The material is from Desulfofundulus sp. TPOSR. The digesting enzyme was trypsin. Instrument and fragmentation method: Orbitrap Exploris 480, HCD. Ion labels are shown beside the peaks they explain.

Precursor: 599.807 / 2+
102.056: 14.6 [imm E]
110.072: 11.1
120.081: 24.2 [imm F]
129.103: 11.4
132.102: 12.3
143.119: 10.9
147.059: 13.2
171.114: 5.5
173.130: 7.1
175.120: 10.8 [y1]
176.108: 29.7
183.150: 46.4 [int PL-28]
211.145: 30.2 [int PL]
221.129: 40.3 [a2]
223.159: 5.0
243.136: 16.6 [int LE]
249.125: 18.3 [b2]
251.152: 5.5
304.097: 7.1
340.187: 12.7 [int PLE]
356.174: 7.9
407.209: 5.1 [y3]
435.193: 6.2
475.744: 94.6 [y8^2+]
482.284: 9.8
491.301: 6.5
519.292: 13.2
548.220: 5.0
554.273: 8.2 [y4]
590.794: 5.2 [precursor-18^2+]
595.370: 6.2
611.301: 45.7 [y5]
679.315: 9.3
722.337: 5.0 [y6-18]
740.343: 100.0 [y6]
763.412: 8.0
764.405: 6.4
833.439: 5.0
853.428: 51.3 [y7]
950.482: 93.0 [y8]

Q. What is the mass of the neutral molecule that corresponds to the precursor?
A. Multiplying (m/z − 1.00728) by 2 gives a neutral mass of 1197.599 Da.

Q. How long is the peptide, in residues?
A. Residue count: 10.

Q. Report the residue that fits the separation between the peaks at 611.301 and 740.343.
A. Gap: 129.042 | Match: glutamate (E) | Residue mass: 129.043

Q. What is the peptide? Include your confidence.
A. {"FTPLEGFMTR": "90%"}

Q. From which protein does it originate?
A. sulfate adenylyltransferase (sat, A0A6N7IR22, Desulfofundulus thermobenzoicus), residues 49 to 58; the same sequence is also encoded elsewhere (other genes: 1).

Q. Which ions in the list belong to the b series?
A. b2.

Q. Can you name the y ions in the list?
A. y1, y3, y4, y5, y6, y7 and y8.